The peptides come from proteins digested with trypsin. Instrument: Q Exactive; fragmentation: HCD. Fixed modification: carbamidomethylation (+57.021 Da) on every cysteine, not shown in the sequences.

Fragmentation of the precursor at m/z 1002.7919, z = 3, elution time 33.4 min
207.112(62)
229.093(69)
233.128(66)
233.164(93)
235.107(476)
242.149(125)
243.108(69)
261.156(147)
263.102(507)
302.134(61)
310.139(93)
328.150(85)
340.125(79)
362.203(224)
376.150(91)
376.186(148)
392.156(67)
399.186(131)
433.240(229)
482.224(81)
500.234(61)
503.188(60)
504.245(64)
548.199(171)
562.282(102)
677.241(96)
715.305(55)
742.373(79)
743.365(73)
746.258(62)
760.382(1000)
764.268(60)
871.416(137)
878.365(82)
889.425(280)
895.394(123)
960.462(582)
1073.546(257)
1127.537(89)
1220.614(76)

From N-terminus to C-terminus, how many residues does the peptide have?
Number of residues: 26.

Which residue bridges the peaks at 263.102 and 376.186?
Gap: 113.084 | Match: leucine or isoleucine (L/I) | Residue mass: 113.084

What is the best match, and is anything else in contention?
DFIQNNYKPYDGDESFLAEPTEATNK 99%

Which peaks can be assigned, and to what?
229.093 [int. NN] | 235.107 [a2] | 242.149 [int. IQ] | 243.108 [int. QN] | 261.156 [y2] | 263.102 [b2] | 302.134 [int. TEA] | 310.139 [int. EPT-H2O] | 328.150 [int. EPT] | 362.203 [y3] | 376.150 [int. PYD] | 376.186 [b3] | 392.156 [int. NNY] | 399.186 [int. AEPT] | 433.240 [y4] | 500.234 [int. PTEAT] | 504.245 [b4] | 548.199 [int. PYDGD] | 562.282 [y5] | 677.241 [int. PYDGDE] | 715.305 [b6-NH3] | 742.373 [y7-H2O] | 760.382 [y7] | 871.416 [y8-H2O] | 878.365 [b7-NH3] | 889.425 [y8] | 895.394 [b7] | 960.462 [y9] | 1073.546 [y10] | 1220.614 [y11]

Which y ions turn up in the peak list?
y2, y3, y4, y5, y7, y8, y9, y10 and y11.

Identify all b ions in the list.
b2, b3, b4 and b7.